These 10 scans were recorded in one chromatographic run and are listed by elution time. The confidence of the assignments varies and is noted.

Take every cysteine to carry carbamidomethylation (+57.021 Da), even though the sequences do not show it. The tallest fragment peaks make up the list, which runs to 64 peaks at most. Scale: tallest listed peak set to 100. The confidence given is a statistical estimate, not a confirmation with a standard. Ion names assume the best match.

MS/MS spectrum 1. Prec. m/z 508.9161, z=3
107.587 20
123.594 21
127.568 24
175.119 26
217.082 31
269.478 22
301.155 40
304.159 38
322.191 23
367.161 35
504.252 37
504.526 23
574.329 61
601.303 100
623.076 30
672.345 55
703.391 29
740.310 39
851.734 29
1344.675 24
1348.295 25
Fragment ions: 175.119 = y1; 504.252 = y5; 601.303 = y6; 301.155 = y6++; 672.345 = y7; 740.310 = b6
Proposed peptide: NIHCNTIAPNAGSR
Confidence in the match: high
Backbone bonds with an ion: 5 of 13
Protein's organism: Homo sapiens

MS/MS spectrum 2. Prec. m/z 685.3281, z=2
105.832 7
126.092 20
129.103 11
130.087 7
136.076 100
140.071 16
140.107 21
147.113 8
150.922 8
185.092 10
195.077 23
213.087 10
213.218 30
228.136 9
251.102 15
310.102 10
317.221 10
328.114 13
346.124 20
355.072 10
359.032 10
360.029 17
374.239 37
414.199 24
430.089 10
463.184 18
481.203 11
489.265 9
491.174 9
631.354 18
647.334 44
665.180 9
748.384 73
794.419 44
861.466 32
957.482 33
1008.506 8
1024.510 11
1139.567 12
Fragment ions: 147.113 = y1; 317.221 = y2; 374.239 = y3; 489.265 = y4; 647.334 = y6; 748.384 = y7; 861.466 = y8; 1139.567 = y10; 346.124 = b3; 129.103 = y1-H2O; 130.087 = y1-NH3; 213.087 = b2-H2O; 328.114 = b3-H2O; 491.174 = b4-H2O; 228.136 = internal GK[+42.0106]; 126.092 = Imm-K(ac)-NH3; 136.076 = Imm-Y
Proposed peptide: ETDYLTGTDGK[+42.0106]K
Confidence in the match: very high
Backbone bonds with an ion: 9 of 11
Protein's organism: Homo sapiens

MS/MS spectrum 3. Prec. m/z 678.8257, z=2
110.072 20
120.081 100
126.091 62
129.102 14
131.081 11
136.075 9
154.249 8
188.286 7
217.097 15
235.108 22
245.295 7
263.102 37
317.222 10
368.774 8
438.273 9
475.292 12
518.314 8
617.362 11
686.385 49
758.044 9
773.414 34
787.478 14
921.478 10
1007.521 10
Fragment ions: 317.222 = y2; 475.292 = y4; 686.385 = y6; 773.414 = y7; 1007.521 = y9; 263.102 = b2; 129.102 = y1-H2O; 235.108 = a2; 120.081 = Imm-F; 126.091 = Imm-K(ac)-NH3
Proposed peptide: FDSSFSPNTGK[+42.0106]K
Confidence in the match: very high
Backbone bonds with an ion: 6 of 11
Protein's organism: Homo sapiens

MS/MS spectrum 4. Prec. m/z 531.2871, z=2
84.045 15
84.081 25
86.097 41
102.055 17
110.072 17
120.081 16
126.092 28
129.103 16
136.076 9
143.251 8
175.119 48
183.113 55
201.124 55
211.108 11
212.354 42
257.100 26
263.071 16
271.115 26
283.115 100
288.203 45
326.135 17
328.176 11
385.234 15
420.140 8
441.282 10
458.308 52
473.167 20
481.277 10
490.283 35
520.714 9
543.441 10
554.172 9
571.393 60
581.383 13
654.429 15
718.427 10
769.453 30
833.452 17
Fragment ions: 175.119 = y1; 288.203 = y2; 458.308 = y3; 571.393 = y4; 718.427 = y5; 833.452 = y6; 441.282 = y3-NH3; 654.429 = y5-CH4SO; 769.453 = y6-CH4SO; 211.108 = b2-H2O; 326.135 = b3-H2O; 473.167 = b4-H2O; 102.055 = a1; 201.124 = a2; 263.071 = internal DM[+15.9949]; 84.045 = Imm-E-H2O; 86.097 = Imm-L/I; 126.092 = Imm-K(ac)-NH3
Proposed peptide: EVDM[+15.9949]LK[+42.0106]IR
Confidence in the match: very high
Backbone bonds with an ion: 6 of 7

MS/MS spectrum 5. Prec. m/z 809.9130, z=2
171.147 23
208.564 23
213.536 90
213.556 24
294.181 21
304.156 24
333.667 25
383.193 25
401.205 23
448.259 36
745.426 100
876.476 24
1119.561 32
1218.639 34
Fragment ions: 448.259 = y3; 745.426 = y6; 876.476 = y7; 1119.561 = y9; 1218.639 = y10; 401.205 = b4; 383.193 = b4-H2O
Proposed peptide: LDTAVENMPSLK[+42.0106]MK
Confidence in the match: moderate
Other contenders: LDTAVENMPSLKMK[+42.0106], very low
Protein's organism: Homo sapiens

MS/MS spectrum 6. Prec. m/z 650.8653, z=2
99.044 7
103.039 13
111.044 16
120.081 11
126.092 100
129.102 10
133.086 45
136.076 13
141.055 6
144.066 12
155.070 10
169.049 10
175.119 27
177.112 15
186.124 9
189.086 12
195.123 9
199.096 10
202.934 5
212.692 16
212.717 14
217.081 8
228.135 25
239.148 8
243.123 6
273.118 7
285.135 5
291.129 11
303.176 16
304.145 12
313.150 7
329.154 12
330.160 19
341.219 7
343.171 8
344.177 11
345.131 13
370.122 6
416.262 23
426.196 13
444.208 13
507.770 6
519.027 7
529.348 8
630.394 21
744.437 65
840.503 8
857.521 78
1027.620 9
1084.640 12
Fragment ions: 175.119 = y1; 303.176 = y2; 416.262 = y3; 529.348 = y4; 630.394 = y5; 744.437 = y6; 857.521 = y7; 1027.620 = y8; 1084.640 = y9; 217.081 = b2; 444.208 = b4; 840.503 = y7-NH3; 426.196 = b4-H2O; 189.086 = a2; 341.219 = internal GK[+42.0106]L; 126.092 = Imm-K(ac)-NH3
Proposed peptide: DTGK[+42.0106]LNTLLQR
Confidence in the match: very high
Backbone bonds with an ion: 9 of 10
Protein's organism: Homo sapiens

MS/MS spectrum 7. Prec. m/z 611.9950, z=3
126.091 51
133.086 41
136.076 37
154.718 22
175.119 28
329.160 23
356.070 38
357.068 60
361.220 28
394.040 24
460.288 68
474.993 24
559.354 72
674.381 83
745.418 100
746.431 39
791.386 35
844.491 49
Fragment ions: 175.119 = y1; 361.220 = y3; 460.288 = y4; 559.354 = y5; 674.381 = y6; 745.418 = y7; 844.491 = y8; 791.386 = b6; 126.091 = Imm-K(ac)-NH3; 136.076 = Imm-Y
Proposed peptide: YTLQDK[+42.0106]AQVADVVVSR
Confidence in the match: very high
Backbone bonds with an ion: 8 of 15
Protein's organism: Homo sapiens

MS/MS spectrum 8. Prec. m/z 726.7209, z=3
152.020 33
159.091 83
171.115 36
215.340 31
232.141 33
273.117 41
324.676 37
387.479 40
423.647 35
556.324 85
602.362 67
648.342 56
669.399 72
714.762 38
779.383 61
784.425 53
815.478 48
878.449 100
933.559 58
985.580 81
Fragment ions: 232.141 = y2; 602.362 = y5; 815.478 = y7; 985.580 = y9; 648.342 = b7; 324.676 = b7++; 779.383 = b8; 878.449 = b9; 171.115 = internal VA; 159.091 = Imm-W
Proposed peptide: HSGPVVAMVWEGLNVVK[+42.0106]TGR
Confidence in the match: high
Backbone bonds with an ion: 7 of 19

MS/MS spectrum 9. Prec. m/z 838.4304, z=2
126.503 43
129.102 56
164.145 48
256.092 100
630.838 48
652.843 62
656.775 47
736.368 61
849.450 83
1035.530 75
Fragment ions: 736.368 = y6; 849.450 = y7; 1035.530 = y8; 256.092 = b3-H2O
Proposed peptide: GTDVPK[+42.0106]WISIMTER as its M+1 isotope
Confidence in the match: low

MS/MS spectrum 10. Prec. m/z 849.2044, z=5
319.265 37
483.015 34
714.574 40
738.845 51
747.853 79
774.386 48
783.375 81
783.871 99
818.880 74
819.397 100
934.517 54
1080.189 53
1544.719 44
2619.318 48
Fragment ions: 1544.719 = y12; 1080.189 = y26+++; 747.853 = b13++; 783.375 = b14++; 818.880 = b15++; 738.845 = b13-H2O++; 783.871 = b14++ isotope
Proposed peptide: EDHPARPTVESFQAALQTQWSWMLQLCCCIEAHLK as its M+1 isotope
Confidence in the match: low

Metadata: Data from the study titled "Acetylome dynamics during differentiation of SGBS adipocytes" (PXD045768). The specimen is from Homo sapiens. The sample: strain: SGBS; material: differentiating adipocytes (cells); treatment: adipogenic differentiation; extract: acetyl-lysine immunoaffinity enriched peptides. For digestion, trypsin was used. Run on Q Exactive HF.